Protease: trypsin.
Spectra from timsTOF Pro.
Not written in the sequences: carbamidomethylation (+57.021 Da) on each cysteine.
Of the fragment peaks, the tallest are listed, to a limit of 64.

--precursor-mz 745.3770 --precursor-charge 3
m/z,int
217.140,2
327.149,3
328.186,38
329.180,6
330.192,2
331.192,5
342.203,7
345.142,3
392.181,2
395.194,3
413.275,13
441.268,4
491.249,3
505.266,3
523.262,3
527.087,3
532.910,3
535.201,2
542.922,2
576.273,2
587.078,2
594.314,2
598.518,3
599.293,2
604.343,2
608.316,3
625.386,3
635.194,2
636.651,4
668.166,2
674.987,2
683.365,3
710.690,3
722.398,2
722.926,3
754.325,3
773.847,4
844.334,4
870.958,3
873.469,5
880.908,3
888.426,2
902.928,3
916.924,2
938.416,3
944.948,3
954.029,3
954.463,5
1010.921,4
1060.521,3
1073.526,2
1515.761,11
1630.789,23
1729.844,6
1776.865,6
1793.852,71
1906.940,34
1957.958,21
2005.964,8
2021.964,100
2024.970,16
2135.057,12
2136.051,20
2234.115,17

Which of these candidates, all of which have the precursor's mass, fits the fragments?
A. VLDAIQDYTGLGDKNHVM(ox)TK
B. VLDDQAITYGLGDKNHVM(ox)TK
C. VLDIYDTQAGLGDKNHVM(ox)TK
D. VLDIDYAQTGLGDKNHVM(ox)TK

Result: C, VLDIYDTQAGLGDKNHVM(ox)TK. A count of matched b and y ions gives 8 for A, 8 for B, 13 for C and 11 for D.

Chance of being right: 99%
Assigned peaks:
* 328.186 = b_3
* 342.203 = internal LDI
* 345.142 = internal DTQ
* 392.181 = internal DIY
* 395.194 = y_3
* 413.275 = a_4
* 441.268 = b_4
* 505.266 = internal LDIY
* 523.262 = y_9++
* 604.343 = b_5
* 608.316 = y_11++
* 873.469 = y_7
* 888.426 = y_16-H2O++
* 944.948 = y_17-H2O++
* 1515.761 = y_14
* 1630.789 = y_15
* 1729.844 = y_16-CH4SO
* 1793.852 = y_16
* 1906.940 = y_17
* 1957.958 = y_18-CH4SO
* 2021.964 = y_18
* 2135.057 = y_19
* 2136.051 = y_19 M+1
* 2234.115 = precursor